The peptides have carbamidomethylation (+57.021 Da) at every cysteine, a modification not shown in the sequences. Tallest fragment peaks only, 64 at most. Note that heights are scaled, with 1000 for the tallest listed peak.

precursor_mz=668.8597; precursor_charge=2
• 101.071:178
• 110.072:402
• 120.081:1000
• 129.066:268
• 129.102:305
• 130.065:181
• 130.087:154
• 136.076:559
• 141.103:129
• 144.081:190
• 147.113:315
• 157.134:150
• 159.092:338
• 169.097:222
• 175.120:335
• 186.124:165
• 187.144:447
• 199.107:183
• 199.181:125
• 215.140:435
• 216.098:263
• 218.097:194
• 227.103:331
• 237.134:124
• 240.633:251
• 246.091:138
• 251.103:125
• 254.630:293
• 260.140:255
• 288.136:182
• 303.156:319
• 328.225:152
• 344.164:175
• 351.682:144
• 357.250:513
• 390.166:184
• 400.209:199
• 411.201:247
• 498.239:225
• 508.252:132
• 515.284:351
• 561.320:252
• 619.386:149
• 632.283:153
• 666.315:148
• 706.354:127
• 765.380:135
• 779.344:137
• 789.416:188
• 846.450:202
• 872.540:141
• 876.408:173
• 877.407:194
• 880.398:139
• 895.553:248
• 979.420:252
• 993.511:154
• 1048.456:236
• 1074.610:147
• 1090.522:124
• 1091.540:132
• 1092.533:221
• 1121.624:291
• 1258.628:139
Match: TNPEYIYVPLK (probable, 90%)
Formula: C64H97N13O18 | Protein: NF-kappa-B-repressing factor (RCJMB04_31o11, Q5ZHZ7) | Species: Gallus gallus | Order not shown by the fragments: T1-N2, P3-I6, Y7-V8, P9-L10
What each peak is: y1 (147.113) | y3 (357.250) | y5 (619.386) | y9 (1121.624) | y9(2+) (561.320) | b2 (216.098) | y1-H2O (129.102) | y1-NH3 (130.087) | imm(Y) (136.076)

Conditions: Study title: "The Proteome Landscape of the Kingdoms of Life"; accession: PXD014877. Experimental condition: organism: Gallus gallus; fraction: high-pH fraction 7. The proteins had been digested by trypsin. Spectra from Q Exactive, fragmentation method HCD.